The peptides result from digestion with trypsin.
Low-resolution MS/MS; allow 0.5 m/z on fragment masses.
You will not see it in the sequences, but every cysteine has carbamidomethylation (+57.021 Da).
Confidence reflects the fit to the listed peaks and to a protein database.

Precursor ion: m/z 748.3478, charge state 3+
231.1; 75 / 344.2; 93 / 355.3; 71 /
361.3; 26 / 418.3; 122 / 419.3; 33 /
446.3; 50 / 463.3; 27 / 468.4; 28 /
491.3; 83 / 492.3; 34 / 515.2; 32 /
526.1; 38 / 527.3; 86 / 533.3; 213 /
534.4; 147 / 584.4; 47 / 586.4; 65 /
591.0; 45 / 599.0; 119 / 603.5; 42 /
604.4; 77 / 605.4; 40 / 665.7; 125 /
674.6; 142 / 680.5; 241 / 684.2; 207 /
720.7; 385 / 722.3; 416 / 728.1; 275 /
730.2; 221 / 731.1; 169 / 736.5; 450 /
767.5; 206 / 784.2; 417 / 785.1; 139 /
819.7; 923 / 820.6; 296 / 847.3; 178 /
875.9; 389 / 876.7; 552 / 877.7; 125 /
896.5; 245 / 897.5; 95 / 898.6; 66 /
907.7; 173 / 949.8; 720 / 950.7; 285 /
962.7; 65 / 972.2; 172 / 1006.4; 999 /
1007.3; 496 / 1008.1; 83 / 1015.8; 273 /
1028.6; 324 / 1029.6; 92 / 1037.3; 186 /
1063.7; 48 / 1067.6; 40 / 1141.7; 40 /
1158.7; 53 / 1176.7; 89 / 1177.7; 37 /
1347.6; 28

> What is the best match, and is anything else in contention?
1. GLSEDTTEETLK[Carbamyl]ESFDGSVR, high, 85%

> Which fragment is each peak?
y3-NH3 344.2, y3 361.3, y4 418.3, y4 iso1 419.3, y5-H2O 515.2, y5 533.3, y10++ 591.0, b6 603.5, b12++ 674.6, y6 680.5, y7 767.5, y8 896.5, y8 iso1 897.5, b9 962.7, y18++ 1037.3, b10 1063.7, y9 1067.6, b11-H2O 1158.7, b11 1176.7, b11 iso1 1177.7, b12 1347.6

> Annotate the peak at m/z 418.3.
Identity of m/z 418.3: y4 - the last 4 residues (GSVR), charge 1+.